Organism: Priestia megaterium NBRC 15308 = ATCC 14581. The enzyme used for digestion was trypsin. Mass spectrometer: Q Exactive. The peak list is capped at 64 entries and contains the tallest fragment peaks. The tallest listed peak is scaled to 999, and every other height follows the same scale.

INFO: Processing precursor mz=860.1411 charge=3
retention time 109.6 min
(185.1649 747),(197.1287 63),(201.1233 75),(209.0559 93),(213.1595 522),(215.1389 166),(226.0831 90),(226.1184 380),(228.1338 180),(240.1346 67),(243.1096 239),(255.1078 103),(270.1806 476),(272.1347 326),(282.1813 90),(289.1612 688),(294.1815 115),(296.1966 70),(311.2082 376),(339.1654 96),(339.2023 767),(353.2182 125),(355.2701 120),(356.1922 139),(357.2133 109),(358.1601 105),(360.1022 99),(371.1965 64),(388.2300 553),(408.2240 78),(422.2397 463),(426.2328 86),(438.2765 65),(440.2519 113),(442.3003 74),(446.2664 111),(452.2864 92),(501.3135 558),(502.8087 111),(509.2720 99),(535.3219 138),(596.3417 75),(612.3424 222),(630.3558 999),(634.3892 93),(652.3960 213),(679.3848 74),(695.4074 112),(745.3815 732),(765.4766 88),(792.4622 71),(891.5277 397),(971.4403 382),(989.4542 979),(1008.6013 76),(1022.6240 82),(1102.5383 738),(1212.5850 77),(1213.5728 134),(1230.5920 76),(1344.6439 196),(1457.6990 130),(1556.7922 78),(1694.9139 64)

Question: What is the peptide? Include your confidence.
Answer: VLGLSPGAITIVLNQLEDDELVNR (0.98)

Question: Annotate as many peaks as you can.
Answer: y2 = 289.1612, y3 = 388.2300, y4 = 501.3135, y5 = 630.3558, y6 = 745.3815, y8 = 989.4542, y9 = 1102.5383, y10 = 1230.5920, y11 = 1344.6439, y13 = 1556.7922, b2 = 213.1595, b3 = 270.1806, b8 = 695.4074, b11 = 1022.6240, y2-17 = 272.1347, y5-18 = 612.3424, y8-18 = 971.4403, y10-18 = 1212.5850, y10-17 = 1213.5728, b5-18 = 452.2864, b10-18 = 891.5277, a2 = 185.1649, int(IT-18) = 197.1287, int(LS) = 201.1233, int(IT) = 215.1389, int(PGA) = 226.1184, int(LN) = 228.1338, int(NQ) = 243.1096, int(PGAI) = 339.2023, int(LNQ) = 356.1922, int(LED) = 358.1601, int(EDD) = 360.1022, int(PGAIT) = 440.2519

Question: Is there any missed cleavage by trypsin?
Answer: No, none.